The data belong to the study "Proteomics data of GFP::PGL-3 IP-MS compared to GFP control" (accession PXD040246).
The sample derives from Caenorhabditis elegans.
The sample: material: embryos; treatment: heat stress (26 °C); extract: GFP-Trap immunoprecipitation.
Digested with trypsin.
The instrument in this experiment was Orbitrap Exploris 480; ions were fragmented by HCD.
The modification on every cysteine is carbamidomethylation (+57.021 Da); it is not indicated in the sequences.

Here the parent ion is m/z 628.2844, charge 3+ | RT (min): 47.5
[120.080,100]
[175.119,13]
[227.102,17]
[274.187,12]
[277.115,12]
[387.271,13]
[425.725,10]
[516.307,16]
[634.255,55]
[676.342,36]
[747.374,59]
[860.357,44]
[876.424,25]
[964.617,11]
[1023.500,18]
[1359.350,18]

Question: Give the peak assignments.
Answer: 120.080 Imm-F | 175.119 y1 | 227.102 int. PE | 274.187 y2 | 387.271 y3 | 516.307 y4 | 634.255 b5 | 676.342 y5 | 747.374 y6 | 860.357 b7 | 876.424 y7 | 1023.500 y8

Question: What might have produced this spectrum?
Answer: {"YHDAFPEFEACELVR": "firm, 99%"}

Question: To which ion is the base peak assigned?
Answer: m/z 120.080 corresponds to Imm-F, i.e. the immonium ion of phenylalanine.

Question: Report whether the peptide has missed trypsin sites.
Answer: Missed sites: 0.

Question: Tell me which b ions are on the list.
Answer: b5 and b7.

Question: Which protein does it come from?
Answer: Mediator of RNA polymerase II transcription subunit 23 (sur-2, Q10669), residues 978 to 992.